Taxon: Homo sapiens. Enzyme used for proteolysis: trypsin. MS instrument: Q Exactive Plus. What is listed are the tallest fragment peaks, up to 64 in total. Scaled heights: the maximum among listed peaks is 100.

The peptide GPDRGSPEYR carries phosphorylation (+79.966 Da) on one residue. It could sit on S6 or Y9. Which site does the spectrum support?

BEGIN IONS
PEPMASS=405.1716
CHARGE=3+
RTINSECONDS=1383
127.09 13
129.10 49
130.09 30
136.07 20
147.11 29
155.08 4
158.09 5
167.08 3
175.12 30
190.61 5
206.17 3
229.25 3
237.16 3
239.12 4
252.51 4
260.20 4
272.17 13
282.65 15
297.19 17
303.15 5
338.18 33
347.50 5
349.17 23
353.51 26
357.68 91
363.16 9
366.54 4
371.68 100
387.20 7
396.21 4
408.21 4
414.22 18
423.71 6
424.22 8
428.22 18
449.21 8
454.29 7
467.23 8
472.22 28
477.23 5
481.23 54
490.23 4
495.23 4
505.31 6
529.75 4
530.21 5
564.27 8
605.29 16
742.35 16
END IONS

Result: site S6, GPDRGS(+79.97)PEYR. S6 fits y4++ at 282.65, y2+ at 338.18 and y3+ at 467.23; the alternative, Y9, fails to.

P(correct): 0.99
Annotation:
| m/z | ion |
|---|---|
| 127.09 | a2+ |
| 155.08 | b2+ |
| 158.09 | y1-NH3+ |
| 175.12 | y1+ |
| 282.65 | y4++ |
| 338.18 | y2+ |
| 423.71 | y7-H3PO4++ |
| 449.21 | y3-H2O+ |
| 467.23 | y3+ |
| 481.23 | y8-H3PO4++ |
| 529.75 | y9-H3PO4++ |
| 530.21 | y8++ |
| 564.27 | y4+ |